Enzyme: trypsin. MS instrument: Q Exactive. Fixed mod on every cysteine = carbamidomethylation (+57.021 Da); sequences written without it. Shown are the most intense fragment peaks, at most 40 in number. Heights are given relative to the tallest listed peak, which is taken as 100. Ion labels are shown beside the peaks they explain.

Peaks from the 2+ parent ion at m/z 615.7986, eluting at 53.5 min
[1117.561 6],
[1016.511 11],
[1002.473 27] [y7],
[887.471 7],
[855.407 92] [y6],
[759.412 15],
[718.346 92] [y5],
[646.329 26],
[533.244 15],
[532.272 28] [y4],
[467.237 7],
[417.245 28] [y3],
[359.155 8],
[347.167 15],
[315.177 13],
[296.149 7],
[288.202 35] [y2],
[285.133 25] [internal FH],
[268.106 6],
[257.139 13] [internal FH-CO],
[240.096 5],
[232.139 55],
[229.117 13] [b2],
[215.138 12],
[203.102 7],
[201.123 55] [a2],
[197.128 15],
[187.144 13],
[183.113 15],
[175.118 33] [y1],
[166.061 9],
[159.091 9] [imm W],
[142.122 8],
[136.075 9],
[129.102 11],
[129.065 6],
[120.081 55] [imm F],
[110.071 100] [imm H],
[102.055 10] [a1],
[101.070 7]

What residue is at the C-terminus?
That is arginine (R).

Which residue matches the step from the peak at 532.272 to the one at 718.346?
It works out to 186.074, which fits tryptophan (W) (residue mass 186.079).

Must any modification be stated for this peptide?
No, nothing to report.

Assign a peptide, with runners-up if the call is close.
EVFHWDELR [99%]
Looks chimeric with: ITEQIIWDGR (2+), giving 215.138: b2 | 232.139: y2 | 347.167: y3 | 533.244: y4 | 646.329: y5 | 759.412: y6 | 887.471: y7 | 1016.511: y8 | 1117.561: y9